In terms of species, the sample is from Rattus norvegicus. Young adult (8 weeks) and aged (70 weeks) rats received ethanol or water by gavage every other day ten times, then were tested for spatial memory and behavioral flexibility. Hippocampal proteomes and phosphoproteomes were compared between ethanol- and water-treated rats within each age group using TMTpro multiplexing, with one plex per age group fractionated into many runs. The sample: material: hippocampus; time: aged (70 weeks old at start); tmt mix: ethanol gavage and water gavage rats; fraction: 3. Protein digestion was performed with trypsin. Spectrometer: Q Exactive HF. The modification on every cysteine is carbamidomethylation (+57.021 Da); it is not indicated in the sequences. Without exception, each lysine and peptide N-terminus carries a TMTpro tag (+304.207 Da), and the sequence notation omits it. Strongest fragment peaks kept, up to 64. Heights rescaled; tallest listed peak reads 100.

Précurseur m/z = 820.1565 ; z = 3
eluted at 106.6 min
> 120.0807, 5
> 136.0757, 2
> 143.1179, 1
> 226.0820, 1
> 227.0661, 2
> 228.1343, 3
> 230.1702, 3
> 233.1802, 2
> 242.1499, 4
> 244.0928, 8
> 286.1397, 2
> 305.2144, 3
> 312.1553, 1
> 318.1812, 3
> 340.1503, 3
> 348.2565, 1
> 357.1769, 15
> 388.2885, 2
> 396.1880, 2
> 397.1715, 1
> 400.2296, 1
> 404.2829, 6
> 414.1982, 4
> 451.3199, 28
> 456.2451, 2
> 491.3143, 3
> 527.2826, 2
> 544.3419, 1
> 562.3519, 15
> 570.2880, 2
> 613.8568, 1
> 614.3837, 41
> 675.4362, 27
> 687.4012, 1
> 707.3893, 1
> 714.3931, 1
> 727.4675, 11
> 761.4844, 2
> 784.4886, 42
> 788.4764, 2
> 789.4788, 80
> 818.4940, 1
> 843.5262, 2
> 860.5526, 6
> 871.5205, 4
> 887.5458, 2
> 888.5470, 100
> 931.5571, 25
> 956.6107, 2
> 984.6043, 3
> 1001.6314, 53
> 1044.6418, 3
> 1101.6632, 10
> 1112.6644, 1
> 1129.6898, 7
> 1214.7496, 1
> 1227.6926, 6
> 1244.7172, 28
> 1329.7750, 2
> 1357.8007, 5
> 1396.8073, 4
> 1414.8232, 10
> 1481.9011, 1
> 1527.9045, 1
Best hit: VSALNVLQDLGLFGLYK
Confidence in the match: very high
Alternative assignments: none in contention
Theoretical neutral mass: 2457.4492 Da | Mass error: -0.6 ppm | Explained intensity: 94% | Bonds covered: 16 of 16 | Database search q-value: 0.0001 | From protein: Electrogenic aspartate/glutamate antiporter SLC25A12, mitochondrial (Slc25a12, F1LX07) | Precursor neutral mass: 2457.448 Da
Matched peaks:
  451.3199 y1
  614.3837 y2
  727.4675 y3
  784.4886 y4
  931.5571 y5
  1044.6418 y6
  1101.6632 y7
  1214.7496 y8
  1329.7750 y9
  404.2829 b1
  491.3143 b2
  562.3519 b3
  675.4362 b4
  789.4788 b5
  888.5470 b6
  1001.6314 b7
  1129.6898 b8
  1244.7172 b9
  1357.8007 b10
  1414.8232 b11
  1527.9045 b12
  544.3419 b3-H2O
  871.5205 b6-NH3
  984.6043 b7-NH3
  1112.6644 b8-NH3
  1227.6926 b9-NH3
  1396.8073 b11-H2O
  761.4844 a5
  860.5526 a6
  228.1343 int. LN
  242.1499 int. LQ
  244.0928 int. QD
  286.1397 int. DLG
  318.1812 int. GLF
  357.1769 int. LQD
  414.1982 int. QDLG
  456.2451 int. VLQD
  120.0807 imm. F
  136.0757 imm. Y
  305.2144 tag ion